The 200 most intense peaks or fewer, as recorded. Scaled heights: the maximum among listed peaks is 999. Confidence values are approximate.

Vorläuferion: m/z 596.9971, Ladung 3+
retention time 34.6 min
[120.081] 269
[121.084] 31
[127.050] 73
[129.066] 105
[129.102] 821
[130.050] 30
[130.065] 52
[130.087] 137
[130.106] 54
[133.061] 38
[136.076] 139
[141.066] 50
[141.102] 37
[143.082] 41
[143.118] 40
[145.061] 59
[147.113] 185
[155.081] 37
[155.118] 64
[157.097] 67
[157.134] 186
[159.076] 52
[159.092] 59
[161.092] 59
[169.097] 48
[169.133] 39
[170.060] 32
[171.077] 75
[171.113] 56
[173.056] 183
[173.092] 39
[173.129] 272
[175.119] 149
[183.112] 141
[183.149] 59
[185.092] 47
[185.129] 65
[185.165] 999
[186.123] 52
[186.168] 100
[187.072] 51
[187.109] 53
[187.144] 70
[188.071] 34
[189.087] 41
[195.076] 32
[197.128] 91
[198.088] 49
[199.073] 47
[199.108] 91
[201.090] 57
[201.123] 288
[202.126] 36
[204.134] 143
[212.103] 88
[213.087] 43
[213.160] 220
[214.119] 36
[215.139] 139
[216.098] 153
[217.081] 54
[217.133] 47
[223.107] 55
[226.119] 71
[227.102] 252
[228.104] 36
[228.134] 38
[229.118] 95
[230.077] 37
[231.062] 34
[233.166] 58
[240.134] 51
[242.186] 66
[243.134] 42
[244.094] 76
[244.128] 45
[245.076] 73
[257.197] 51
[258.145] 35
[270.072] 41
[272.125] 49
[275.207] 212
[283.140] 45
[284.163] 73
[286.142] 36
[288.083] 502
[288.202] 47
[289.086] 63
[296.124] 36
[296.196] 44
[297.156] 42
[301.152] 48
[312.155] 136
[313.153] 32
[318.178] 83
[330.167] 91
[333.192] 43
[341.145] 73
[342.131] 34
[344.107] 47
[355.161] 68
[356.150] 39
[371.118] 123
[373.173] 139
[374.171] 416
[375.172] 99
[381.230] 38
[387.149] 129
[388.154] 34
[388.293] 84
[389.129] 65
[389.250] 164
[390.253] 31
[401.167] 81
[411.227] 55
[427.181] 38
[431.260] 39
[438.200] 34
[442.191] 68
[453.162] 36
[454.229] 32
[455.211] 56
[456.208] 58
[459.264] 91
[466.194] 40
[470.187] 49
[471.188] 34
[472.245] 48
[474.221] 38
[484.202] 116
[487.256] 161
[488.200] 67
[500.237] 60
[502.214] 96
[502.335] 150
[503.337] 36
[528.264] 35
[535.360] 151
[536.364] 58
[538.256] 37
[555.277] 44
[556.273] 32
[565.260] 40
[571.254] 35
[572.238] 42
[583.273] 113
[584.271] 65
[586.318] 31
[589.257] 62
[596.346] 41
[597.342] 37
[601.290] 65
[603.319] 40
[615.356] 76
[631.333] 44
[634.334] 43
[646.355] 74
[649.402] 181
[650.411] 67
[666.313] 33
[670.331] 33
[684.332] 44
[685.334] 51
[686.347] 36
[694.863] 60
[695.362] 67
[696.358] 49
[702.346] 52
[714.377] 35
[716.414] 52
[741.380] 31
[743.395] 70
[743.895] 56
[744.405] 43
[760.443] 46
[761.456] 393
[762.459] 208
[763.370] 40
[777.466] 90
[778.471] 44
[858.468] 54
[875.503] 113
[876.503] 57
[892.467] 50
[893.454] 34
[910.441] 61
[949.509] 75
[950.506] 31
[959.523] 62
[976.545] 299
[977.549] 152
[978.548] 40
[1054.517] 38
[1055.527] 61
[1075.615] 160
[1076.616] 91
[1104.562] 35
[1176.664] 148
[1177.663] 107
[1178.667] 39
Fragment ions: y1 = 147.11, y2 = 275.21, y3 = 388.29, y4 = 535.36, y6 = 761.46, y6(2+) = 381.23, y7 = 875.50, y8 = 976.55, y9 = 1075.62, y10 = 1176.66, b2 = 213.16, b5 = 500.24, y1-H2O = 129.10, y1-NH3 = 130.09, y2-H2O = 257.20, y7-NH3 = 858.47, y8-NH3 = 959.52, a2 = 185.17, a3 = 242.19, internal VGD = 272.13, internal GDD = 288.08, internal DLT-H2O = 312.16, internal TNP = 313.15, internal DLT = 330.17, internal NPE = 341.15, internal PEF = 374.17, internal VGDD = 387.15, internal GDDL = 401.17, internal TNPE = 442.19, internal PEFI = 487.26, immonium F = 120.08, immonium F isotope = 121.08, a2 isotope = 186.17, internal GDD isotope = 289.09, internal PEF isotope = 375.17, internal VGDD isotope = 388.15, y4 isotope = 536.36, y6 isotope = 762.46, y7 isotope = 876.50, y8 isotope = 977.55, y8 2nd isotope = 978.55, y9 isotope = 1076.62, y10 isotope = 1177.66, y10 2nd isotope = 1178.67
Proposed peptides:
1) IVGDDLTVTNPEFIKK [99%]
Calculated mass: 1787.9669 Da; Error: +1.4 ppm; Backbone bonds with an ion: 11 of 15; Peptide ends: one end was not made by the enzyme

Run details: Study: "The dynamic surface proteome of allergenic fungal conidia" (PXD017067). Conditions of this sample: organism: Alternaria alternata; material: resting conidia. Digestion: trypsin. MS used: Q Exactive.